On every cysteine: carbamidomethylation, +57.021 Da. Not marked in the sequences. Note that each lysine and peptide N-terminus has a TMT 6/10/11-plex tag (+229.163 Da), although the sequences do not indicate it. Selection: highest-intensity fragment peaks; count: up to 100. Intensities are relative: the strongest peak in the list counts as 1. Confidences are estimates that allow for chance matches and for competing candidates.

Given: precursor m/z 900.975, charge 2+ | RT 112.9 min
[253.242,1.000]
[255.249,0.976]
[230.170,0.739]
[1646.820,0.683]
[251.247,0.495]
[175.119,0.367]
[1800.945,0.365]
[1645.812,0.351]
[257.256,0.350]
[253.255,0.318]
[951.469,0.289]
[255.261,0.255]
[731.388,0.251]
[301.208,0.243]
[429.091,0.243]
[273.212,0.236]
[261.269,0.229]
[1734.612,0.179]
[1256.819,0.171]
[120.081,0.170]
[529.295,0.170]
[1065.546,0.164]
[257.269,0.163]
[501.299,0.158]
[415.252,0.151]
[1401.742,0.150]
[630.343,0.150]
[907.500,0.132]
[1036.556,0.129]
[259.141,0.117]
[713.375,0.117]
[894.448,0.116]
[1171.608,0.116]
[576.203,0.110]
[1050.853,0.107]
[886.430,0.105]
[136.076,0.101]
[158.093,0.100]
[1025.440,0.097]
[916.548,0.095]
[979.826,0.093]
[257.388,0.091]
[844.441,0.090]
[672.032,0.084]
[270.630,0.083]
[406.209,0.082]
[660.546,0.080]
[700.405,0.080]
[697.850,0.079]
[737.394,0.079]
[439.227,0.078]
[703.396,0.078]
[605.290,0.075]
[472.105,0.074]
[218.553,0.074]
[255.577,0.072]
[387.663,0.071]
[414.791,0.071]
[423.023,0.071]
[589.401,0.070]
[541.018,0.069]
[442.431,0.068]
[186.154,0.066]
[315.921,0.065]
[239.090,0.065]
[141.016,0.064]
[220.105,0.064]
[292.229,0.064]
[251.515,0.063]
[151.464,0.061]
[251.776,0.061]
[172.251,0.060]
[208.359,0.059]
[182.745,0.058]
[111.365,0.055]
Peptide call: ANNTTYGLASGVFTR
Confidence in the match: high, 99%
Modified residues: only the fixed ones | Theoretical neutral mass: 1799.9369 Da | Matched intensity: 33% | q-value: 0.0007 | Protein match: Aldehyde dehydrogenase 9 family, member A1a, tandem duplicate 2 (A0A3Q2CWT6) | Location: 423-437 | Taxon: Cyprinodon variegatus | Measured neutral mass: 1799.935 Da
Peak identities: 175.12 y1, 737.39 y7, 907.50 y9, 1171.61 y11, 301.21 b1, 415.25 b2, 529.30 b3, 630.34 b4, 731.39 b5, 894.45 b6, 951.47 b7, 158.09 y1-NH3, 259.14 y2-NH3, 406.21 y3-NH3, 713.38 b5-H2O, 273.21 a1, 501.30 a3, 703.40 a5, 1800.95 prec, 120.08 Imm-F, 136.08 Imm-Y, 230.17 intact tag

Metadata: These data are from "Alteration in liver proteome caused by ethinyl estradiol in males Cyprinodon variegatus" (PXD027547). Species sampled: Cyprinodon variegatus. Recorded for this sample: run type: fraction series; material: liver; sex: male; TMT mix: 5 ethinyl estradiol 100 ng/L pools and 5 solvent control (DMSO) pools; time: 7 days exposure. Protein cleavage by trypsin. Instrument used: LTQ Orbitrap Elite.